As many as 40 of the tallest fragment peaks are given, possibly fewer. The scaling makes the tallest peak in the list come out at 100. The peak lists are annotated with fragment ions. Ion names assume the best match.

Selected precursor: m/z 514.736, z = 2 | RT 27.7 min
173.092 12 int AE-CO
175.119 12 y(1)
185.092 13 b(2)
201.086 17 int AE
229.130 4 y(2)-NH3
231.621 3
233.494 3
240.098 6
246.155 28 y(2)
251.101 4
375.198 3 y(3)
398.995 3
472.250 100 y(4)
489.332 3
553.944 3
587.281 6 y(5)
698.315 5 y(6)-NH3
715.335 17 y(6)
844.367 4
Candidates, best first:
- [Acetyl]-AAEQDPEAR: confident, 99%
Theoretical neutral mass: 1027.4571 Da
Cleavages seen: 7 of 8
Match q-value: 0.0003
Protein match: Nicotinate phosphoribosyltransferase (NAPRT, Q6XQN6)
Location: 2-10
Taxon: Homo sapiens
Measured neutral mass: 1027.457 Da

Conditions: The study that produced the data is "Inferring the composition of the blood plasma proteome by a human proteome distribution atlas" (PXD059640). Organism: Homo sapiens. The proteins underwent trypsin digestion. Instrument and fragmentation method: Q Exactive, HCD.